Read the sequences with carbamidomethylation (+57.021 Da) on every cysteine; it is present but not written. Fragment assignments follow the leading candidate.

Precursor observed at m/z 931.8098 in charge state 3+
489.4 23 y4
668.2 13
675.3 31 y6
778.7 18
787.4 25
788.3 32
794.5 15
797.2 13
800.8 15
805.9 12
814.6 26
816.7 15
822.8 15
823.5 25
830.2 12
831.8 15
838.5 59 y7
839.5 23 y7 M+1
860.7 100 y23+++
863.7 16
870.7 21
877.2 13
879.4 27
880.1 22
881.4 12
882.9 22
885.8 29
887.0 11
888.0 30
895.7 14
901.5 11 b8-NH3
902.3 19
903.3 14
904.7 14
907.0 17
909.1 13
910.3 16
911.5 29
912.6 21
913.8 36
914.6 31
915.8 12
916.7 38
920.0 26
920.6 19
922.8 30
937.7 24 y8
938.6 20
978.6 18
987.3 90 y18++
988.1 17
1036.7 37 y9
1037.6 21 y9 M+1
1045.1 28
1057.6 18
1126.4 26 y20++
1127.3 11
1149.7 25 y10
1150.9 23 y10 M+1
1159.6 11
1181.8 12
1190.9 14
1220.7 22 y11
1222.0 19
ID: VDSIQYDPNRSANIALVVYADGEKR (confidence 99%)
Modifications: none | Formula: C121H193N35O41 | Calculated monoisotopic mass: 2792.4093 Da | Intensity explained: 35% | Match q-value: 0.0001 | Source protein: Large ribosomal subunit protein uL2 (rplB, P60431) | Location: 78-102

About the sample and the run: Sample origin: Staphylococcus aureus. Conditions of this sample: genotype: wild type; treatment: albumin bait; extract: albumin pull-down. Digested with trypsin. Fragmentation was carried out by CID, with LTQ Orbitrap Elite as the instrument. MS2 resolution: low (0.5 m/z tolerance).